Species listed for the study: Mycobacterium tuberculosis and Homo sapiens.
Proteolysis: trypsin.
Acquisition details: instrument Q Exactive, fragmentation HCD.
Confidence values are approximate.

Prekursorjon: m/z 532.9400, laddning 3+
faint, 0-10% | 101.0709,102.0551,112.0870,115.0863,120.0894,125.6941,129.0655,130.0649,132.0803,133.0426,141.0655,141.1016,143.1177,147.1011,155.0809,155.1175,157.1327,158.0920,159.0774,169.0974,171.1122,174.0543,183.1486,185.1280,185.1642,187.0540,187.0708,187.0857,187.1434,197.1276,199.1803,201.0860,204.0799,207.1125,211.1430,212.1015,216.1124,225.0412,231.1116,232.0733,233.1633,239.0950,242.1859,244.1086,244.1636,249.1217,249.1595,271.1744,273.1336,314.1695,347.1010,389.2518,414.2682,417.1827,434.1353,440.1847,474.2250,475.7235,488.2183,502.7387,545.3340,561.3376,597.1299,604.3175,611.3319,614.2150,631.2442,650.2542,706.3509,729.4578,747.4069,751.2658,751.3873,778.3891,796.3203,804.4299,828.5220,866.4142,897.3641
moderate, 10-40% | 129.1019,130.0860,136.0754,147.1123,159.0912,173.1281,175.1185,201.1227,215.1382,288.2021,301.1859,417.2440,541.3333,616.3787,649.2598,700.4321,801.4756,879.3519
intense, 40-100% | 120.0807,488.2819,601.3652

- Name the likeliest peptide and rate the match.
  1. KC[Carbamidomethyl]ADSSFTVLAELR (confidence 99%)

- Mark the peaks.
  102.0551,Imm-E
112.0870,Imm-R-NH3
120.0807,Imm-F
133.0426,Imm-C(cam)
157.1327,int(LA-CO)
158.0920,y1-NH3+
159.0774,int(AD-CO)
173.1281,int(TV-CO)
175.1185,y1+
185.1280,int(LA)
187.0708,int(AD)
201.0860,int(AE)
201.1227,int(TV)
204.0799,int(C[Carbamidomethyl]A-CO)
231.1116,int(FT-H2O)
232.0733,int(C[Carbamidomethyl]A)
249.1217,int(FT)
271.1744,y2-NH3+
288.2021,y2+
301.1859,y5++
314.1695,int(LAE)
347.1010,int(C[Carbamidomethyl]AD)
417.2440,y3+
434.1353,int(C[Carbamidomethyl]ADS)
440.1847,b8-H2O++
488.2819,y4+
601.3652,y5+
631.2442,b6-H2O+
649.2598,b6+
700.4321,y6+
796.3203,b7+
801.4756,y7+

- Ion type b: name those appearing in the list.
  b6 and b7.

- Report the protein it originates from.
  Mucin-5B (MUC5B, Q9HC84, Homo sapiens), residues 454 to 467.

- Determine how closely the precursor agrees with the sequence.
  Since the calculated m/z is 532.9399, the error works out to +0.3 ppm.